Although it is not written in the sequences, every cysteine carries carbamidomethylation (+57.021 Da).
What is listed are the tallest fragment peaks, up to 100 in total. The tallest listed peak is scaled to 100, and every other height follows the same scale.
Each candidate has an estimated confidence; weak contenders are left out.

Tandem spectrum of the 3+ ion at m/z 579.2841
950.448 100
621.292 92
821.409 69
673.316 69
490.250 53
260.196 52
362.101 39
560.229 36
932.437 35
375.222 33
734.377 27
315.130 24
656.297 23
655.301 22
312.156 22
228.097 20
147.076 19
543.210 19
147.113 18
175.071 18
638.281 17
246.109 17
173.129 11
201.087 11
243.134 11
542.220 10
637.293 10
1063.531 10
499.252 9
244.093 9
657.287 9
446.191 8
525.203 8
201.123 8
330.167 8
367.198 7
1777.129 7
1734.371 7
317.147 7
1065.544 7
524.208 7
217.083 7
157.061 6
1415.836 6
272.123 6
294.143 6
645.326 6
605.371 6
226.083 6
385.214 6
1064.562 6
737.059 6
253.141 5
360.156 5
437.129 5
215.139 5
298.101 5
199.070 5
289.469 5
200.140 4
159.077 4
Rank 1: SSAAENLIESLMDDLK
Est. probability: 99%
Modified residues: none
Formula: C72H122N18O29S
Calculated mass: 1734.8346 Da
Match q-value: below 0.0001
Neutral mass: 1734.830 Da
Residues the ladder does not order: none
Peak assignments:
147.113 → y1
260.196 → y2
375.222 → y3
490.250 → y4
621.292 → y5
734.377 → y6
821.409 → y7
950.448 → y8
1063.531 → y9
175.071 → b2
246.109 → b3
317.147 → b4
446.191 → b5
560.229 → b6
673.316 → b7
932.437 → y8-H2O
157.061 → b2-H2O
228.097 → b3-H2O
542.220 → b6-H2O
543.210 → b6-NH3
655.301 → b7-H2O
147.076 → a2
159.077 → internal-SA
173.129 → internal-SL-CO
199.070 → internal-ES-H2O
201.087 → internal-AE
201.123 → internal-SL
215.139 → internal-IE-CO
217.083 → internal-ES
226.083 → internal-EN-H2O
243.134 → internal-IE
244.093 → internal-EN
272.123 → internal-AAE
312.156 → internal-IES-H2O
315.130 → internal-AEN
330.167 → internal-IES
360.156 → internal-LMD
362.101 → internal-MDD

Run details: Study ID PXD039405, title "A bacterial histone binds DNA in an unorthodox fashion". Experimental condition: organism: Bdellovibrio bacteriovorus; material: cells; extract: whole cell extract; method: Q Exactive, HCD, 120 min gradient. Enzymatic digestion was performed using trypsin. Fragmentation used: HCD.